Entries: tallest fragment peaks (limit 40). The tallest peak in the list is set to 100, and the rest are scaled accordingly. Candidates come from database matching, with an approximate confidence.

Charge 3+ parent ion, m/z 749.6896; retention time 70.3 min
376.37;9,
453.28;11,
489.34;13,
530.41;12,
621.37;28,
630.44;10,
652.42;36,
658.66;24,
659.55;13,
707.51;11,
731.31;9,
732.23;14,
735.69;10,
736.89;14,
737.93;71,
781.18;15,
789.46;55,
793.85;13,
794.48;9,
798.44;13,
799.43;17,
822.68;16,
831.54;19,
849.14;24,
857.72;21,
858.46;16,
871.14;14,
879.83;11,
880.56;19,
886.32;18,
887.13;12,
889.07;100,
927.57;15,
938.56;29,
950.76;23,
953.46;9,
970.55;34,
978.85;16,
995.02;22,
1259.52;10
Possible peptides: {"EELVDTFRESAGNFYINDK": "confident"}
Modifications: none
Molecular formula: C99H147N25O35
Error: -1.0 ppm
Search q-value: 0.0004
Precursor neutral mass: 2246.047 Da
Order not shown by the fragments: R8-A11, G12-N13, N17-K19
Peaks accounted for: 376.37 is y3, 453.28 is b4-H2O, 489.34 is y4, 630.44 is b11-H2O 2+, 652.42 is y5, 707.51 is y12 2+, 781.18 is y13 2+, 789.46 is b14-H2O 2+, 798.44 is b14 2+, 799.43 is y6, 822.68 is y14-H2O 2+, 831.54 is y14 2+, 871.14 is b15-H2O 2+, 879.83 is b15 2+ or y15-H2O 2+, 889.07 is y15 2+, 927.57 is b16-H2O 2+, 938.56 is y16 2+, 953.46 is y8-NH3, 970.55 is y8, 995.02 is y17 2+

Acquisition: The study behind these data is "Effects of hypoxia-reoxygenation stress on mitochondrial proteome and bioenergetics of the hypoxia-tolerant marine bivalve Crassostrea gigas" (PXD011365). Material from Magallana gigas was analysed. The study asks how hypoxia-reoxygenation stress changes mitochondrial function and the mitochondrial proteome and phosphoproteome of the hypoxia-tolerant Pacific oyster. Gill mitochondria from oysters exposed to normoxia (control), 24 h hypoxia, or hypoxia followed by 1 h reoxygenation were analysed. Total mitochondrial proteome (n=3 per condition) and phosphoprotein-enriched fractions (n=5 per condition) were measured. The sample: material: gill mitochondria. Digest: trypsin. Precursor fragmentation: CID. Expect fragment mass errors of up to 0.5 m/z.